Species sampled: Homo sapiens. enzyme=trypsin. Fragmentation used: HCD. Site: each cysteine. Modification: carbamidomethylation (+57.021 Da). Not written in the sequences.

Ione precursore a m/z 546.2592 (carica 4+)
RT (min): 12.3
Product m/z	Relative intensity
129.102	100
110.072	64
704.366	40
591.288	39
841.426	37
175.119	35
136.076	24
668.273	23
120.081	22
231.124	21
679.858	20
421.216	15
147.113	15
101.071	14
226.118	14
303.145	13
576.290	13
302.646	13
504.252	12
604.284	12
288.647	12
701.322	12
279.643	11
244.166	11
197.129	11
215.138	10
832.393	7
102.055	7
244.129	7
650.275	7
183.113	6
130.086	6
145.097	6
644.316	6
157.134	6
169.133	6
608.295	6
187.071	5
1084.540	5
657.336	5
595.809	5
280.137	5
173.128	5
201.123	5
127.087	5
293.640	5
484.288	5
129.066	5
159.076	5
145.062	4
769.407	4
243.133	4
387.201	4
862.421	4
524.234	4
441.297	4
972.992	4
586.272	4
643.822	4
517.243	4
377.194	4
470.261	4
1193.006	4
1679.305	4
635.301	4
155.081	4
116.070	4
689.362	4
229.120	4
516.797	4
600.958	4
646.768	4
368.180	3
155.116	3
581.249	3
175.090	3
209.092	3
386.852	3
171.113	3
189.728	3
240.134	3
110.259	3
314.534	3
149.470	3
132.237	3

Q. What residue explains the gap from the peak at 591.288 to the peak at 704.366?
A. Observed difference: 113.078. Matching residue: leucine or isoleucine (L/I). Residue mass: 113.084.

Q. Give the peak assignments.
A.
- 175.12: y1 +R
- 504.25: y4 +SQN
- 591.29: y5 +S
- 704.37: y6 +L
- 841.43: y7 +H
- 421.22: y7++
- 1084.54: y9 +DK
- 608.30: y10++ +M
- 643.82: y11++ +A
- 701.32: y12++ +D
- 377.19: b3 +YRG
- 524.23: b4 +M[Oxidation]
- 581.25: b5 +G
- 668.27: b6 +S
- 635.30: y11-NH3++
- 303.15: b2-NH3
- 604.28: b6-CH4SO
- 650.28: b6-H2O
- 832.39: b8-CH4SO
- 145.06: int. GS
- 159.08: int. DA-CO
- 173.13: int. SL-CO
- 183.11: int. SL-H2O
- 187.07: int. DA
- 201.12: int. SL
- 229.12: int. LD
- 244.13: int. DK
- 101.07: imm Q
- 110.07: imm H
- 136.08: imm Y

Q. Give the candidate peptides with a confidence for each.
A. YRGM[Oxidation]GSLDAMDKHLSSQNR, confident, 99%

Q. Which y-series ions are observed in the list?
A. y1, y4, y5, y6, y7, y9, y10, y11 and y12.

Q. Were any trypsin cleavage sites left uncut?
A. Yes, 2: after R2 and K12.

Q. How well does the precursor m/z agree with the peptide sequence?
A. The expected m/z is 546.2587, making the error +1.0 ppm.